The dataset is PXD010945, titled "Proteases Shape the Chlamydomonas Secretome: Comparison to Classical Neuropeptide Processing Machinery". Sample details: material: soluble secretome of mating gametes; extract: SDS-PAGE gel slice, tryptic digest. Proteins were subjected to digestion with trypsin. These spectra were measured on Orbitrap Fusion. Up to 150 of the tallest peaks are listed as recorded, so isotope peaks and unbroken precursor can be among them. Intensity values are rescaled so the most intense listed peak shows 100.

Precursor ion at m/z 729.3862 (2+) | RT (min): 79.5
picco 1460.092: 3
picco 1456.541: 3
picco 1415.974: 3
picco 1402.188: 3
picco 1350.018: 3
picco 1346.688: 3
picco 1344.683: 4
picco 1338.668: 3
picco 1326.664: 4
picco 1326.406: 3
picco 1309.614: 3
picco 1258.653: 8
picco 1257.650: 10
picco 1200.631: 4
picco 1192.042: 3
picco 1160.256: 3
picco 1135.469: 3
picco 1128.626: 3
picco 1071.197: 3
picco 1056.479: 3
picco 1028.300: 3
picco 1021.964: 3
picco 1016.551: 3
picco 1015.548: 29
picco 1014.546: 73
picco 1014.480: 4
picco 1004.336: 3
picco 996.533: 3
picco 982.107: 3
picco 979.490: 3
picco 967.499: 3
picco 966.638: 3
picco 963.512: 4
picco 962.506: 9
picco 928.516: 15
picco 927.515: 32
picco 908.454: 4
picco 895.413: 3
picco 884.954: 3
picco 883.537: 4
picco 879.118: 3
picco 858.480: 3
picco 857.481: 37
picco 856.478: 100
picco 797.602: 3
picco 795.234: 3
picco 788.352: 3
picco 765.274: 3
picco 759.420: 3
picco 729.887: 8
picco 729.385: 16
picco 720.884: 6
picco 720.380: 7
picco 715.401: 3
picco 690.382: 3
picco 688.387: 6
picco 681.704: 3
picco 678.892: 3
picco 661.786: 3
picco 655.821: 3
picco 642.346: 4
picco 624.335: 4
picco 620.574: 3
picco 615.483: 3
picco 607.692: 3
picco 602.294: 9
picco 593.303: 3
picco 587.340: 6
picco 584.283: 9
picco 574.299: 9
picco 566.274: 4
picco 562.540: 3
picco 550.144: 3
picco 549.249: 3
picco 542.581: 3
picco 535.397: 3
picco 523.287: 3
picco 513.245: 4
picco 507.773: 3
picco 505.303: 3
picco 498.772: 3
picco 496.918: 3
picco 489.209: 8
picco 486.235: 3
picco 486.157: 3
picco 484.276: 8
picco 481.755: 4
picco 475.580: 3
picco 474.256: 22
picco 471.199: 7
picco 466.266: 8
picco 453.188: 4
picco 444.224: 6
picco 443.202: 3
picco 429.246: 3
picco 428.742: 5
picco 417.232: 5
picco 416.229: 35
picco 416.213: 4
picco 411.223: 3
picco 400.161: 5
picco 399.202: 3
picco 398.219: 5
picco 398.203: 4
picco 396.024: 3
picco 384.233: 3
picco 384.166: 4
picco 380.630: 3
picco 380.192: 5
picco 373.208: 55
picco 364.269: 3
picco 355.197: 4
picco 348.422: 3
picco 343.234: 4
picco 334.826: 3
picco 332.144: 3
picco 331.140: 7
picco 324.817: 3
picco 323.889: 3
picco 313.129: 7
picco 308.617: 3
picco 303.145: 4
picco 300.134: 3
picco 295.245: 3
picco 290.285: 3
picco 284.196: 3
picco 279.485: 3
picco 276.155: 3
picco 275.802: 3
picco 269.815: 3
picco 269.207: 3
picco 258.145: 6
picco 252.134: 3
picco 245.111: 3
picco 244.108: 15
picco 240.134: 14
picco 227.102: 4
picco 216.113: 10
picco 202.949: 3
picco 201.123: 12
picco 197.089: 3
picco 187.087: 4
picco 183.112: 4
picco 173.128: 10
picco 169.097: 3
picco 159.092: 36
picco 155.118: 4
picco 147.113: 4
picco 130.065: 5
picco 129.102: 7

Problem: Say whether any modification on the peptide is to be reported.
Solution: Negative.

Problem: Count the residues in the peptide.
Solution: A total of 14 residues.

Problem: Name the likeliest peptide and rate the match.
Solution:
1. LSGWSAPATLTPEK, probability 99%

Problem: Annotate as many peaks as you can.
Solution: 147.113: y1; 276.155: y2; 373.208: y3; 474.256: y4; 587.340: y5; 688.387: y6; 759.420: y7; 856.478: y8; 428.742: y8^2+; 927.515: y9; 1014.546: y10; 507.773: y10^2+; 1200.631: y11; 1257.650: y12; 1344.683: y13; 201.123: b2; 258.145: b3; 444.224: b4; 602.294: b6; 129.102: y1-H2O; 355.197: y3-H2O; 996.533: y10-H2O; 498.772: y10-H2O^2+; 1326.664: y13-H2O; 183.112: b2-H2O; 240.134: b3-H2O; 513.245: b5-H2O; 584.283: b6-H2O; 173.128: a2; 416.229: a4; 574.299: a6; 720.380: prec-H2O^2+; 729.385: prec^2+; 169.097: AP internal; 216.113: GW-CO internal; 227.102: PE internal; 244.108: GW internal; 313.129: SGW-H2O internal; 331.140: SGW internal; 484.276: PATLT internal; 159.092: W immonium; 245.111: GW internal M+1; 332.144: SGW internal M+1; 417.232: a4 M+1; 429.246: y8^2+ M+1; 720.884: prec-H2O^2+ M+1; 729.887: prec^2+ M+1; 857.481: y8 M+1; 858.480: y8 M+2; 928.516: y9 M+1; 1015.548: y10 M+1; 1016.551: y10 M+2; 1258.653: y12 M+1

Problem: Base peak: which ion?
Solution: m/z: 856.478 | Ion: y8 | Description: the last 8 residues (PATLTPEK), charge 1+

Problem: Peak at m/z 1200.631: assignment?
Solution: For m/z 1200.631, the assignment is y11: the last 11 residues (WSAPATLTPEK), charge 1+.

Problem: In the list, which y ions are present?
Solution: y1, y2, y3, y4, y5, y6, y7, y8, y9, y10, y11, y12 and y13.

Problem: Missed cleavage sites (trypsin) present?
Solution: None.